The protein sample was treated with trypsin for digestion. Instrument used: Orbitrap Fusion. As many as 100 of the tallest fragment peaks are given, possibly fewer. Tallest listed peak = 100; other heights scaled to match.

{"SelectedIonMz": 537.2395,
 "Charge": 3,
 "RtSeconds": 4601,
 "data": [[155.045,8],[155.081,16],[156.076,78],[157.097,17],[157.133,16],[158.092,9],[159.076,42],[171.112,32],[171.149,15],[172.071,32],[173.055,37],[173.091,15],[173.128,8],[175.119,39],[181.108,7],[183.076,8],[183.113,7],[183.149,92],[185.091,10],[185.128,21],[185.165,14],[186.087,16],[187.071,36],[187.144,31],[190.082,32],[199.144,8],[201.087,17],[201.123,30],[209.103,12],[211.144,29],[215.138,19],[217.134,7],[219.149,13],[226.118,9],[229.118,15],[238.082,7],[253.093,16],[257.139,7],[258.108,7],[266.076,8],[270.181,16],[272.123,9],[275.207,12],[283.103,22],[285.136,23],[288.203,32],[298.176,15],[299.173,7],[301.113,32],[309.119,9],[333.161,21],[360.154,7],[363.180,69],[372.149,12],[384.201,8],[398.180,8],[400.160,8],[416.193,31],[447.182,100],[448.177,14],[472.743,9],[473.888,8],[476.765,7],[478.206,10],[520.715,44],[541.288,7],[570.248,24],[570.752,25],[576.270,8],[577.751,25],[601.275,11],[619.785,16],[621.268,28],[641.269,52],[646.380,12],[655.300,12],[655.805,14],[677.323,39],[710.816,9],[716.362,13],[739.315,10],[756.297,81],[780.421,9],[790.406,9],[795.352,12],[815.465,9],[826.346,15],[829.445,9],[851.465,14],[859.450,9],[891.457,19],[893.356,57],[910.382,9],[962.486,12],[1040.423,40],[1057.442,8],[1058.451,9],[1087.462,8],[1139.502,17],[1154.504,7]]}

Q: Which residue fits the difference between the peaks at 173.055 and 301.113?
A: The gap equals 128.058 and corresponds to glutamine (Q), which has a residue mass of 128.059.

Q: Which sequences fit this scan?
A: DGQAVVFHDYDMGR (prob. 99%)

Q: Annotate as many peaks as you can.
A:
155.045  b2-H2O
158.092  y1-NH3
173.055  b2
175.119  y1
270.181  AVV internal
283.103  b3-H2O
299.173  QAV internal
301.113  b3
363.180  y3
372.149  b4
384.201  VFH internal
400.160  FHD internal
447.182  y7^2+
478.206  y4
520.715  y8^2+
570.248  y9^2+
570.752  y9^2+ isotope
619.785  y10^2+
641.269  y5
655.300  y11^2+
655.805  y11^2+ isotope
710.816  y12-NH3^2+
756.297  y6
893.356  y7
1040.423  y8

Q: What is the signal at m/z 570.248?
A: The ion y9^2+ accounts for m/z 570.248: the last 9 residues (VFHDYDMGR), charge 2+.

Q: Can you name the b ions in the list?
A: b2, b3 and b4.

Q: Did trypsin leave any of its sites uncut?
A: No missed cleavages.